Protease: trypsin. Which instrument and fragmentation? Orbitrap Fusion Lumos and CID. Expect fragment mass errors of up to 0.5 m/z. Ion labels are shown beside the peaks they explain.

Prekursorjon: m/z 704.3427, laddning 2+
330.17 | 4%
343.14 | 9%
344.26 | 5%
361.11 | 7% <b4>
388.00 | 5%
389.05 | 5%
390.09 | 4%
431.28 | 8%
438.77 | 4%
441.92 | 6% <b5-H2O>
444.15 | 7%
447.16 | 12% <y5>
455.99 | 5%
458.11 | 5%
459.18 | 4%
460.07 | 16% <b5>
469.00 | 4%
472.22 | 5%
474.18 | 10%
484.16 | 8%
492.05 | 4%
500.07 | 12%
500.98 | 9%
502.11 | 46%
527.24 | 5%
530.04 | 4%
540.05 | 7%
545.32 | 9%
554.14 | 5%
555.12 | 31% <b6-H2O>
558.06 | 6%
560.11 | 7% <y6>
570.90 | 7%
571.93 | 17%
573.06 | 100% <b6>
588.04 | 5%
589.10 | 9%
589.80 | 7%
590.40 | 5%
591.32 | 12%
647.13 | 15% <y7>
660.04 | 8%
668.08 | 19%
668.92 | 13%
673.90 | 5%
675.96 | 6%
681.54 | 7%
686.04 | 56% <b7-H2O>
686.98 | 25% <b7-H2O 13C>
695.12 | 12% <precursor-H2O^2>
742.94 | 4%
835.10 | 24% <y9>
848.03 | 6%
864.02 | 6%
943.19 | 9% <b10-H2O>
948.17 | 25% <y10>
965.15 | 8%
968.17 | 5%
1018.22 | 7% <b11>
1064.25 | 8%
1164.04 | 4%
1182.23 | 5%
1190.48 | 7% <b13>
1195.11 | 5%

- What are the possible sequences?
  SSDAVLMGSIGGDAK - very strong, 99%

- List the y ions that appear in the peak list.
  y5, y6, y7, y9 and y10.